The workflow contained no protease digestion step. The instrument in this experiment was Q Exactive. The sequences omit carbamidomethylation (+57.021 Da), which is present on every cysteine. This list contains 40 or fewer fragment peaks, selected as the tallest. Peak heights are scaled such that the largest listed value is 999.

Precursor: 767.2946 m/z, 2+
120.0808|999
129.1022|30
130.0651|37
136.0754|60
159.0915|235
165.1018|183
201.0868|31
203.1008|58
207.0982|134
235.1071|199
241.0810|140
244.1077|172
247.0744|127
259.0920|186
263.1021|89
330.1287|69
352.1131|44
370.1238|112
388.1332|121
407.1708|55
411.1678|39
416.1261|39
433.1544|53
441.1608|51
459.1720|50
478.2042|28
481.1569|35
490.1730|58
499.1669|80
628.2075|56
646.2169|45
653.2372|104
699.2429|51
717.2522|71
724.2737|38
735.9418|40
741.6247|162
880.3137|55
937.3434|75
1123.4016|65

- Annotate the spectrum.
  imm. F 120.0808
imm. Y 136.0754
imm. W 159.0915
y1 165.1018
internal EA 201.0868
internal AY 235.1071
b2-H2O 241.0810
internal GW 244.1077
internal MD 247.0744
b2 259.0920
internal EEA 330.1287
b3-H2O 370.1238
b3 388.1332
internal YGW 407.1708
y3 411.1678
internal WMD 433.1544
internal EEEA 459.1720
internal AYGW 478.2042
internal GWMD 490.1730
b4-H2O 499.1669
b5-H2O 628.2075
b5 646.2169
b6-H2O 699.2429
b6 717.2522
b7 880.3137
b8 937.3434
b9 1123.4016

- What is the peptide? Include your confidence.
  - EEEEEAYGWMDF-(amid): 99%